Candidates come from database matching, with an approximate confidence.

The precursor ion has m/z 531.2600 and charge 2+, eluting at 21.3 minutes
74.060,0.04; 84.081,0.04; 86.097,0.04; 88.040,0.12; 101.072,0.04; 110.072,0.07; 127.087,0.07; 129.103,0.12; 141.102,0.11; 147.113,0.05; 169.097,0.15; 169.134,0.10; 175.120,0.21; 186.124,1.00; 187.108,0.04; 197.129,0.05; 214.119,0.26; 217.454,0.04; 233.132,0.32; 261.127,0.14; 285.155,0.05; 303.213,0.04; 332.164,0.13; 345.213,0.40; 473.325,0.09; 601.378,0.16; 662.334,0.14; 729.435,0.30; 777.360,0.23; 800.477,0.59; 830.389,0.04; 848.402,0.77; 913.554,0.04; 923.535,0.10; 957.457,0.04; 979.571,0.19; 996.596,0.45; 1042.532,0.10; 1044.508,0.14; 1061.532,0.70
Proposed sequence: NVADSTEPTK, 0.99
Modified residues: none; Monoisotopic mass: 1060.5037 Da; Share of listed intensity explained: 42%; Protein match: UDP-N-acetylglucosamine--peptide N-acetylglucosaminyltransferase 110 kDa subunit (OGT, O15294); Taxon: Homo sapiens
Interpreted peaks:
74.060 Imm-T
84.081 Imm-K-NH3
88.040 Imm-D
129.103 y1-H2O+
147.113 y1+
186.124 a2+
214.119 b2+
285.155 b3+
345.213 y3+
662.334 y6+
777.360 y7+
830.389 y8-H2O+
848.402 y8+
Further peaks fit a co-eluting peptide: M[Oxidation]LAQQAVKR (2+), giving y1+ 175.120, b2+ 261.127, y2+ 303.213, b3+ 332.164, y5+ 601.378, y6+ 729.435, y7+ 800.477, y8+ 913.554

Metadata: The sample was sourced from Homo sapiens. Recorded for this sample: extract: MHC class I immunoprecipitated peptides. The peptides went into the measurement without being digested by a protease. Spectrometer: orbitrap.